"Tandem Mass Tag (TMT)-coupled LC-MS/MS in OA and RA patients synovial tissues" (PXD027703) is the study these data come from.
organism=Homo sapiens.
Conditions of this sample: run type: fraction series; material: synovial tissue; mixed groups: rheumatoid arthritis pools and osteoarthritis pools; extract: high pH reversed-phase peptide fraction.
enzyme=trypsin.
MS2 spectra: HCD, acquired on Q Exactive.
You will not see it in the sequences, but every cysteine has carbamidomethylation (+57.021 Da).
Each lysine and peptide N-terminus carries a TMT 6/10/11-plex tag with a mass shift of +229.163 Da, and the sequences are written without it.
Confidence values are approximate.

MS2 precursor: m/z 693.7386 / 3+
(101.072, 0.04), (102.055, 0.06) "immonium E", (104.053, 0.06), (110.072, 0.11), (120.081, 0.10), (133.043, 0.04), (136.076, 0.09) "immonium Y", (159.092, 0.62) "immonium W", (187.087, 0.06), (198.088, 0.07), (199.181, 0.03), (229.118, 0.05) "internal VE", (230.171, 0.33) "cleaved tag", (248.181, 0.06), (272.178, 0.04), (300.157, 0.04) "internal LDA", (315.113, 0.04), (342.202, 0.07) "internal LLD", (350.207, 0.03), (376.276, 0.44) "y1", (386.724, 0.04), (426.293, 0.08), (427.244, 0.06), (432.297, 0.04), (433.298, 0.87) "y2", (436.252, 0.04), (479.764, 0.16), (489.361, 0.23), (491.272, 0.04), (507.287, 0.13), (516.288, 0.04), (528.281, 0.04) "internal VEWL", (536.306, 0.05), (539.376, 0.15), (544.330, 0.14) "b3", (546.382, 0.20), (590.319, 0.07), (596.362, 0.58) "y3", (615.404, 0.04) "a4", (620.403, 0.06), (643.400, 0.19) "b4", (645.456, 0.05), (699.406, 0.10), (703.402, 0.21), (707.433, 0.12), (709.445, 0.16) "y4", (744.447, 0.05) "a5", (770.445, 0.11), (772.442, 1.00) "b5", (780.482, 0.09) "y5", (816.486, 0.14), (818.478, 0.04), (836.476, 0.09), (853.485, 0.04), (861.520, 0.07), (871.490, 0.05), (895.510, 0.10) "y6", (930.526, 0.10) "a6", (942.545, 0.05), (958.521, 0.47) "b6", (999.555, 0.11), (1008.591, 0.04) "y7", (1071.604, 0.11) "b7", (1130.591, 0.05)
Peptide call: VTNVEWLLDALYGK (99%)
Formula: C92[13C]8H157N19[15N]2O26 | Theoretical neutral mass: 2078.1818 Da | Intensity explained: 63% | Backbone bonds with an ion: 11 of 13 | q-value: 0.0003 | Protein: Apoptosis-associated speck-like protein containing a CARD (PYCARD, Q9ULZ3) | Residues: 126-139 | Residues the ladder does not order: V1-N3